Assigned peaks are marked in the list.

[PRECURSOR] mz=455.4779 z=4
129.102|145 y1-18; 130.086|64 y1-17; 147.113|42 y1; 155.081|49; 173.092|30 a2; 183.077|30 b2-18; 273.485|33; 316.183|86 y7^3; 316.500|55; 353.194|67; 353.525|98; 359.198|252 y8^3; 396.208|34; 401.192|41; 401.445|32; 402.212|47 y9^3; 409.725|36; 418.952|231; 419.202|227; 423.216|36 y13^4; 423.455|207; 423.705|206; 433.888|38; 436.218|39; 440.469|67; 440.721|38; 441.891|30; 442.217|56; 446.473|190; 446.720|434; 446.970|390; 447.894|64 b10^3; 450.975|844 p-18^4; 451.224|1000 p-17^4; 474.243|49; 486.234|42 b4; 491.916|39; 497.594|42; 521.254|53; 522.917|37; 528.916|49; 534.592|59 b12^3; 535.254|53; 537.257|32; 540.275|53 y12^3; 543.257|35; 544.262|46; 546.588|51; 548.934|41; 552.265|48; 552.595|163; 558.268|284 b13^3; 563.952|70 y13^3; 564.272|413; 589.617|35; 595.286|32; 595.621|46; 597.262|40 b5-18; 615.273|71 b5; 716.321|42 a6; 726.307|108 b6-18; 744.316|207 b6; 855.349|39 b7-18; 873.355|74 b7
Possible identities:
- EAEREEERRREMAK, 99%
Modified residues: none
Chemical formula: C71H123N27O27S
Mass error: +1.2 ppm
Backbone bonds with an ion: 9 of 13
Neutral mass: 1817.882 Da
Order taken from the database: E3-R4, E11-M12

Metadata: Sample source (organism): Homo sapiens. Sample details: strain: U2OS; treatment: untreated; time: 0 h; extract: His10-SUMO-2 conjugate purification (denaturing). Cleaved with trypsin. Fragmentation was carried out by HCD.